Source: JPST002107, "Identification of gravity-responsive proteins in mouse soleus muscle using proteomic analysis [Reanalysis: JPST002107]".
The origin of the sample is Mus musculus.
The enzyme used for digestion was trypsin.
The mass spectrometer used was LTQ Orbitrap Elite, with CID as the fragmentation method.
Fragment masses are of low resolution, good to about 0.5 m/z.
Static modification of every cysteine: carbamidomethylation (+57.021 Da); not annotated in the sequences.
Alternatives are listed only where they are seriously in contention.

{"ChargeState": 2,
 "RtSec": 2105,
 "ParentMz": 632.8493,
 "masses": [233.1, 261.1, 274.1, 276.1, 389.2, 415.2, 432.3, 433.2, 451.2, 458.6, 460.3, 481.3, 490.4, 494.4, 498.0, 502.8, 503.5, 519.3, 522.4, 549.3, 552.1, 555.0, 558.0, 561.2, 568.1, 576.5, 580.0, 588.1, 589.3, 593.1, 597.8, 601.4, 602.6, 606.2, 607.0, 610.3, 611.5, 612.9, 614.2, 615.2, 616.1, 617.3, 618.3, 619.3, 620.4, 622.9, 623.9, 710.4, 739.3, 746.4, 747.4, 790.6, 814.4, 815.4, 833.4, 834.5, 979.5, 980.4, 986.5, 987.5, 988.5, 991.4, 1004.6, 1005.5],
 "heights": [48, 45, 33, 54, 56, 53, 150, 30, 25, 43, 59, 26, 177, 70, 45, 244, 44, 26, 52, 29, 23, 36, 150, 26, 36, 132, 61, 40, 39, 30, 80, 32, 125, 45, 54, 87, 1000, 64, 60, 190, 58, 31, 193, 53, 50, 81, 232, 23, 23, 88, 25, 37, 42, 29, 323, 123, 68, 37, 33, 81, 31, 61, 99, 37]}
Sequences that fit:
1. IFK(carb)SQGTALEK | 90%
Formula: C56H93N15O18; Calculated monoisotopic mass: 1263.6823 Da; Error: +1.4 ppm; Intensity explained: 40%; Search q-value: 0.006; Taxon: Mus musculus; Residues whose order the peaks leave open: E10-K11
Fragment assignments: y8 833.4 | y9++ 502.8 | precursor-H2O++ 623.9 | y6 618.3 | b3 432.3 | y10++ 576.5 | y8 13C 834.5 | y9 1004.6 | y7 746.4 | y9-NH3 987.5 | y4 460.3 | y3 389.2 | y2 276.1 | b3-NH3 415.2 | b2 261.1 | y9 13C 1005.5 | y9-H2O 986.5 | y6-NH3 601.4 | y9-NH3 13C 988.5 | b3 13C 433.2 | y5 561.2 | b4 519.3 | y7 13C 747.4